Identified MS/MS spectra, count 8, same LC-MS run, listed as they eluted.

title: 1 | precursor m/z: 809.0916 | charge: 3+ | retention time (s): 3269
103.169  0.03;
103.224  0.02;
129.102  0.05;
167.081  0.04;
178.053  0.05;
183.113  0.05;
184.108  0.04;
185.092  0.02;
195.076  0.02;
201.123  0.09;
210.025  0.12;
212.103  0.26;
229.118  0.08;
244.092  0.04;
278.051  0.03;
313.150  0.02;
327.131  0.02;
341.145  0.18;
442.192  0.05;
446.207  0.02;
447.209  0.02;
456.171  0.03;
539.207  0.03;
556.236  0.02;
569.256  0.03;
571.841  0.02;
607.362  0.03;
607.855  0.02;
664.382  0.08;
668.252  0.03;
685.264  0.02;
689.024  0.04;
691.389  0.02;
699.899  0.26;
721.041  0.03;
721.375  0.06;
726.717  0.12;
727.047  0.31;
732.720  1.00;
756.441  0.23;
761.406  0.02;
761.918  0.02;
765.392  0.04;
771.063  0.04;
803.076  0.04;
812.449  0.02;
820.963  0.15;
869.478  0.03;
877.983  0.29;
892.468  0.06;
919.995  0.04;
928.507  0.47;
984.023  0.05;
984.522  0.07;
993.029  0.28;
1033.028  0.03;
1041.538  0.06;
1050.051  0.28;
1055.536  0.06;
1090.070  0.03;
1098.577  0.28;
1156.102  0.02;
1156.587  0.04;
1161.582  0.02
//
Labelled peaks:
ion	m/z
y19+++	732.720
y16++	928.507
y15++	877.983
y17++	993.029
y19++	1098.577
y18++	1050.051
PN internal	212.103
y12++	699.899
y13++	756.441
PNE internal	341.145
y14++	820.963
a2	201.123
b2	229.118
y11++	664.382
y17-NH3++	984.522
y18-NH3++	1041.538
PNET internal	442.192
y17-H2O++	984.023
y16-NH3++	919.995
PN-CO internal	184.108
y20+++	771.063
NE internal	244.092
precursor-NH3+++	803.076
y15-NH3++	869.478
b5	569.256
y19-NH3++	1090.070
y10++	607.362
DPNE internal	456.171
DPN internal	327.131
y12-NH3++	691.389
y14-NH3++	812.449
PNETN internal	556.236
y9++	571.841
First choice: LDPNETNEIANANSRQQIRKL with an M+1 precursor
Confidence: 99%
Modifications: none; Calculated monoisotopic mass: 2423.2517 Da; Backbone bonds with an ion: 12 of 20; Neutral mass: 2424.253 Da (M+1 peak); Stretches of unproven order: N13-L21

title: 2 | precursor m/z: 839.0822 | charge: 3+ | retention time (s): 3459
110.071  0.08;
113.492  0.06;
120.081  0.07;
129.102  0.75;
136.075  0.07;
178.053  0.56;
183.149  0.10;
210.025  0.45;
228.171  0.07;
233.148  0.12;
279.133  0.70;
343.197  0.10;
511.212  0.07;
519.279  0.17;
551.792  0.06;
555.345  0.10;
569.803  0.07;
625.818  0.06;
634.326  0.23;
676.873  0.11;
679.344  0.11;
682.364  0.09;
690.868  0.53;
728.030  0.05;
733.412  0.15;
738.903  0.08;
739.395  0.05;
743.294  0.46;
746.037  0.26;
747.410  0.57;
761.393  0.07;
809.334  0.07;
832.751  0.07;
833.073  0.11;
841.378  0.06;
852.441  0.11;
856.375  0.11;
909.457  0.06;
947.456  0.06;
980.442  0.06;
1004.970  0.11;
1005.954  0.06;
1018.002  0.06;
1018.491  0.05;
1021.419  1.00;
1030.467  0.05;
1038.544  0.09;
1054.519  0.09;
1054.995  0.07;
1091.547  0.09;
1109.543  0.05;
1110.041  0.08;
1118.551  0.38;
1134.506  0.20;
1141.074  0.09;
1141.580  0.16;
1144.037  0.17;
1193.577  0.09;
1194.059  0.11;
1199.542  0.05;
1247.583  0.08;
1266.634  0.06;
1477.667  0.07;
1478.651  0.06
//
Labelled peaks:
ion	m/z
y9	1021.419
y2	279.133
b13++	747.410
b12++	690.868
b20++	1118.551
b11++	634.326
y10	1134.506
y20++	1144.037
b9++	519.279
b7	852.441
precursor-NH3+++	833.073
b5	555.345
b3	343.197
b12-NH3++	682.364
y21++	1193.577
immonium H	110.071
b13-NH3++	738.903
b20-NH3++	1110.041
y11	1247.583
b2	228.171
b10++	569.803
immonium Y	136.075
y13	1477.667
y9++	511.212
y7	809.334
precursor-H2O+++	832.751
b8	909.457
y17++	980.442
b11-NH3++	625.818
b20-H2O++	1109.543
First choice: KVDLVC(+57.02)HGKTEIIPDRDGSDPY with an M+1 precursor
Confidence: 99%
Modifications: carbamidomethylation on C6; Calculated monoisotopic mass: 2513.2220 Da; Backbone bonds with an ion: 13 of 21; Neutral mass: 2514.225 Da (M+1 peak); Stretches of unproven order: L4-V5, C6-H7, P14-D15, R16-D20, P21-Y22

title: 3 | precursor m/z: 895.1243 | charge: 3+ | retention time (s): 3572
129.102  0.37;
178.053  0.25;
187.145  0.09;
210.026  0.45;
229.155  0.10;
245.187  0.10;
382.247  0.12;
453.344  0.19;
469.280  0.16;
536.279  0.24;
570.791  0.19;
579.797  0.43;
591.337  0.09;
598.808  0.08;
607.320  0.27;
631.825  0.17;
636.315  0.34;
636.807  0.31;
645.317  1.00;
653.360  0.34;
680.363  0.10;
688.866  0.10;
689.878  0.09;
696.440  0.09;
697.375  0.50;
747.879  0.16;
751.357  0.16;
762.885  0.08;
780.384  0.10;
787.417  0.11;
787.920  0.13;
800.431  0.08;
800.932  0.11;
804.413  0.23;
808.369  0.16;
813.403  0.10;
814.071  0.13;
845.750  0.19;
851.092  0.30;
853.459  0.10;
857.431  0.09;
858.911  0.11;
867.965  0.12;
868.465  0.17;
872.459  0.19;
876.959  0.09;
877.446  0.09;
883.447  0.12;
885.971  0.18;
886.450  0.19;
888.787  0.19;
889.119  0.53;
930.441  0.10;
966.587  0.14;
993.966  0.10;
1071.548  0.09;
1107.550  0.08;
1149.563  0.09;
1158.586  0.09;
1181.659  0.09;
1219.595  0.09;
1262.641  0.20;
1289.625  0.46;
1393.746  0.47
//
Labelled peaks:
ion	m/z
b11++	645.317
precursor-NH3+++	889.119
y13++	697.375
y13	1393.746
b11	1289.625
b10++	579.797
b2++	129.102
b11-H2O++	636.315
b11-NH3++	636.807
b9++	536.279
b10-H2O++	570.791
b7	872.459
precursor-H2O+++	888.787
b13++	751.357
b14++	808.369
y4	469.280
y3	382.247
b15++	858.911
y13-NH3++	688.866
b18++	993.966
y2	245.187
b9	1071.548
y11++	591.337
y6	696.440
y11	1181.659
b10	1158.586
b22++	1219.595
b20++	1107.550
y14++	762.885
First choice: KKERNTDQASMPDNTAAQKVSHLL with an M+1 precursor
Confidence: 99%
Modifications: none; Calculated monoisotopic mass: 2681.3555 Da; Backbone bonds with an ion: 12 of 23; Neutral mass: 2682.351 Da (M+1 peak); Stretches of unproven order: E3-D7, Q8-A9, P12-D13, A16-Q18, K19-V20

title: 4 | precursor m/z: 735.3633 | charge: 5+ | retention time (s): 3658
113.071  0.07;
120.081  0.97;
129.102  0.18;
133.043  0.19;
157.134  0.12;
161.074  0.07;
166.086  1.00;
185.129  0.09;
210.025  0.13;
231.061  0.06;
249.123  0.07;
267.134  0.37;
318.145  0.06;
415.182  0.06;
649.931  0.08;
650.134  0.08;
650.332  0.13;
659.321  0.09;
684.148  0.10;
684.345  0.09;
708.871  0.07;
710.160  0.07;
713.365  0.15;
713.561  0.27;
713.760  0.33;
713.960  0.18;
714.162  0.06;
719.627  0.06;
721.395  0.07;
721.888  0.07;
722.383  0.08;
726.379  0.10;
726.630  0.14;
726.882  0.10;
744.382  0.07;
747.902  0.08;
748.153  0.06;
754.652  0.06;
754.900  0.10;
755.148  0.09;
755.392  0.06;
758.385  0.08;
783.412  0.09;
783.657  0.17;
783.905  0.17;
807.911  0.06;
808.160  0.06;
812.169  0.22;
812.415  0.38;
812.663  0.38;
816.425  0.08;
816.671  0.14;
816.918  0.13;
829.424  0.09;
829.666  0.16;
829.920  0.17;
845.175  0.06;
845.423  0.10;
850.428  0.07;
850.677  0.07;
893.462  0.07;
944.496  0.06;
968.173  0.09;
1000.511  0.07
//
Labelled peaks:
ion	m/z
y1	166.086
immonium F	120.081
y2	267.134
immonium C(cam)	133.043
b28+++	968.173
b6	659.321
b7	758.385
y2-H2O	249.123
b21+++	744.382
b13++	721.395
a2	161.074
b9	1000.511
b17++	893.462
b27+++	944.496
AIDD internal	415.182
First choice: GMNDKIVIEKQGKGTADETSKSGKQSIAIDDC(+57.02)TF with an M+1 precursor
Confidence: 90%
Modifications: carbamidomethylation on C32; Calculated monoisotopic mass: 3670.7818 Da; Backbone bonds with an ion: 10 of 33; Neutral mass: 3671.780 Da (M+1 peak); Stretches of unproven order: G1-I6, I8-E9, K10-K13, G14-D17, E18-K21, S22-I27, I29-C32

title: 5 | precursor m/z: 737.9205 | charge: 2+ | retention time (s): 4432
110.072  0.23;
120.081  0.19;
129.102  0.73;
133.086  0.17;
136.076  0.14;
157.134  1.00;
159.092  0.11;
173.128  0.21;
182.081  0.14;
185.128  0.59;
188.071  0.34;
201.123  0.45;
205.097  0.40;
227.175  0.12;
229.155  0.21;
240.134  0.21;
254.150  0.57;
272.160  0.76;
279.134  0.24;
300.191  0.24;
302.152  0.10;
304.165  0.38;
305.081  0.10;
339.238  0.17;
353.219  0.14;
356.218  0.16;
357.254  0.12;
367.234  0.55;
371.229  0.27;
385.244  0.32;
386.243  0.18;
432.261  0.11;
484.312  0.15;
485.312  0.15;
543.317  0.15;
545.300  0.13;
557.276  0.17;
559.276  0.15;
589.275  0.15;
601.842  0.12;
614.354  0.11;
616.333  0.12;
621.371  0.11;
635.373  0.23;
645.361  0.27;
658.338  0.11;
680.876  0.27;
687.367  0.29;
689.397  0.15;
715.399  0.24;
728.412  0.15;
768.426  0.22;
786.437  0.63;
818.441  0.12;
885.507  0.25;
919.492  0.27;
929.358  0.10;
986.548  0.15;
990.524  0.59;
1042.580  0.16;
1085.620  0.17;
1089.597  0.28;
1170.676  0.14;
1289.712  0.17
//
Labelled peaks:
ion	m/z
a2	157.134
b3	272.160
y8	990.524
b2	185.128
b3-H2O	254.150
b4-H2O	367.234
IS internal	201.123
y1	205.097
y2	304.165
b4	385.244
y9	1089.597
y11++	645.361
y7	919.492
SLVA internal	371.229
SLV internal	300.191
b12++	635.373
IS-CO internal	173.128
KEK internal	386.243
y11	1289.712
b10	1042.580
precursor-H2O++	728.412
b5	484.312
y5	689.397
b11	1170.676
y9++	545.300
y6	818.441
y10++	601.842
immonium W	159.092
y3	432.261
First choice: AISLVATEKEKVW with an M+1 precursor
Confidence: 99%
Modifications: none; Calculated monoisotopic mass: 1472.8239 Da; Backbone bonds with an ion: 10 of 12; Neutral mass: 1473.826 Da (M+1 peak); Stretches of unproven order: A1-I2, K9-E10

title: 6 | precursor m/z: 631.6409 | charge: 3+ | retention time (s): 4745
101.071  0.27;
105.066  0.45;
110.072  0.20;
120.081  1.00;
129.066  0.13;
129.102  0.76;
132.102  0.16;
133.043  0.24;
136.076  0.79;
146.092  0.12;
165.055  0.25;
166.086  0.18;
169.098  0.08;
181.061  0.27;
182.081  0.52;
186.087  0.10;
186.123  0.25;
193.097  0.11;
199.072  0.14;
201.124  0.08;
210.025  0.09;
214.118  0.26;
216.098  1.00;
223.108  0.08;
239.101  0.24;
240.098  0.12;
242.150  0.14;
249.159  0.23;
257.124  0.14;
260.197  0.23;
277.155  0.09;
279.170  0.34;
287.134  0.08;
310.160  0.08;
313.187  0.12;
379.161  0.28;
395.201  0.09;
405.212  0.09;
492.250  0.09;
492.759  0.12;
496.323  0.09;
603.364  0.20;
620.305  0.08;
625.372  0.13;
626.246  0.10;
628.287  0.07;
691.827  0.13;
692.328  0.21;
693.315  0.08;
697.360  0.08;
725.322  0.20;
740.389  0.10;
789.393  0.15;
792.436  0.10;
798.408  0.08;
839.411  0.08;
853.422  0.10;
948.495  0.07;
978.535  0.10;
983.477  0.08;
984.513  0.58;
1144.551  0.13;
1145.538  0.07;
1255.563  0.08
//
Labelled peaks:
ion	m/z
b2	216.098
immonium F	120.081
immonium Y	136.076
y8	984.513
b3	379.161
immonium Q	101.071
immonium C(cam)	133.043
YL-CO internal	249.159
y2	260.197
y11-NH3++	692.328
immonium H	110.072
PFDEHV internal	725.322
y1	132.102
QQ internal	257.124
LQ internal	242.150
b2-NH3	199.072
y11-H2O++	691.827
y5	625.372
y9	1144.551
y5++	313.187
y8++	492.759
y6	740.389
YL internal	277.155
QYL internal	405.212
y4	496.323
b4	492.250
b5	620.305
y10-NH3	1255.563
y10-NH3++	628.287
First choice: SQYLQQC(+57.02)PFDEHVKL with an M+1 precursor
Confidence: 99%
Modifications: carbamidomethylation on C7; Calculated monoisotopic mass: 1890.8934 Da; Backbone bonds with an ion: 11 of 14; Neutral mass: 1891.901 Da (M+1 peak); Stretches of unproven order: S1-Q2, P8-F9, H12-V13

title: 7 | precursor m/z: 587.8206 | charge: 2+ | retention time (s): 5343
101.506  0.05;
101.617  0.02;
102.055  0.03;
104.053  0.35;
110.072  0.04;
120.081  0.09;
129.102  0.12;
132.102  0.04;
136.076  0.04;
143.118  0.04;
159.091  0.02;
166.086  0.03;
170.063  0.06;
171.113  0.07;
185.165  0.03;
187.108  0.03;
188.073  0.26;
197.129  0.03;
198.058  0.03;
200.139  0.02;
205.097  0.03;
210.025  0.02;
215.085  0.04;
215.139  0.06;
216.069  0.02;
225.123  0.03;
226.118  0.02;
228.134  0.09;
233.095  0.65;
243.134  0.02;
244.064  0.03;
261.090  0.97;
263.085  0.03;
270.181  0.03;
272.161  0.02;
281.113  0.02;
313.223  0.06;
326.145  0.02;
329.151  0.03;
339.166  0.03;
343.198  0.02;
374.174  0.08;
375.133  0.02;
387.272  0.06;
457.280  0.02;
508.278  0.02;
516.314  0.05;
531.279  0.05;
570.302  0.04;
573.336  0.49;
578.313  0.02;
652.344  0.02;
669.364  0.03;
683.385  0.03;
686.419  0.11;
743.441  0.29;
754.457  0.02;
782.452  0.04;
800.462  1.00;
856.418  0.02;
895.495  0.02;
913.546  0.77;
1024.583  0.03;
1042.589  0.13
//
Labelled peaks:
ion	m/z
y8	800.462
b2	261.090
y9	913.546
a2	233.095
y5	573.336
immonium M	104.053
y7	743.441
y10	1042.589
y6	686.419
LGG internal	228.134
b3	374.174
LG internal	171.113
y3	387.272
EL-CO internal	215.139
y4	516.314
y1	132.102
y8-H2O	782.452
LG-CO internal	143.118
immonium E	102.055
y10-H2O	1024.583
EL-H2O internal	225.123
y9++	457.280
precursor-H2O++	578.313
EL internal	243.134
First choice: MELGGLGERVL with an M+1 precursor
Confidence: 99%
Modifications: none; Calculated monoisotopic mass: 1172.6223 Da; Backbone bonds with an ion: 9 of 10; Neutral mass: 1173.627 Da (M+1 peak); Stretches of unproven order: R9-V10

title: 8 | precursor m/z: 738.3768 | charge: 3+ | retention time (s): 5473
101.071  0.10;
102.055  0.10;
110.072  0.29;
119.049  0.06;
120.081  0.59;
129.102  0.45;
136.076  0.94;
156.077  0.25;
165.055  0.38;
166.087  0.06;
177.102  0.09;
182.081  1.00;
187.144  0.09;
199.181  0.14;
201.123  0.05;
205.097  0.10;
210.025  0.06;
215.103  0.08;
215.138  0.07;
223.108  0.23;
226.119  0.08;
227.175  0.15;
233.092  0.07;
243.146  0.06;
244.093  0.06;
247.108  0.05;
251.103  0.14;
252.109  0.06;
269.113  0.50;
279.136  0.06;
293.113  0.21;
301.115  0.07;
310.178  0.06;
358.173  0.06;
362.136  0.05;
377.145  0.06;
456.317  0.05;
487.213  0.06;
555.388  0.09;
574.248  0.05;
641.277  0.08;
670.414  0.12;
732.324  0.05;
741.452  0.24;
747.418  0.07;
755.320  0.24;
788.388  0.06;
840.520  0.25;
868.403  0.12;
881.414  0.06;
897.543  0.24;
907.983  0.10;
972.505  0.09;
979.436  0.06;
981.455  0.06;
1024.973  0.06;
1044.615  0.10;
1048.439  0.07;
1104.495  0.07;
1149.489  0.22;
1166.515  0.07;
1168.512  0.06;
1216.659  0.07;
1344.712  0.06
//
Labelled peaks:
ion	m/z
y1	182.081
immonium Y	136.076
immonium F	120.081
y2	269.113
b8	840.520
b7	741.452
b9	897.543
y6	755.320
y2-H2O	251.103
b6	670.414
y7	868.403
GF internal	205.097
b17++	907.983
immonium Q	101.071
immonium E	102.055
b10	1044.615
GF-CO internal	177.102
b18++	972.505
b5	555.388
LT-CO internal	187.144
y5	641.277
VD internal	215.103
GDQ internal	301.115
LT internal	215.138
b12	1216.659
NK internal	243.146
NKDE internal	487.213
b13	1344.712
NKD internal	358.173
DQ internal	244.093
y10	1168.512
y8-NH3	979.436
GFGD internal	377.145
b4	456.317
First choice: KLTIVDAVGFGDQINKDESY with an M+1 precursor
Confidence: 99%
Modifications: none; Calculated monoisotopic mass: 2211.1059 Da; Backbone bonds with an ion: 14 of 19; Neutral mass: 2212.109 Da (M+1 peak); Stretches of unproven order: K1-I4, G11-D12, K16-D17

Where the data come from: Sample species: Homo sapiens. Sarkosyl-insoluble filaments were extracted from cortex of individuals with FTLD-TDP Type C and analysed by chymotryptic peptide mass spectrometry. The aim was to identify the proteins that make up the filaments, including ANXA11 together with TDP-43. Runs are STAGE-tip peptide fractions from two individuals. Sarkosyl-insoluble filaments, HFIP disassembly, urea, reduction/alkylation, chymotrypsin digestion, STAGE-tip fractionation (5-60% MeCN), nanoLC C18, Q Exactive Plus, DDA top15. The sample: material: prefrontal cortex, sarkosyl-insoluble filament extract; clinical group: FTLD-TDP type C; extract: sarkosyl-insoluble, chymotrypsin digest; fraction: 3. Proteins were cut into peptides with chymotrypsin. Instrument = Q Exactive Plus; fragmentation = HCD.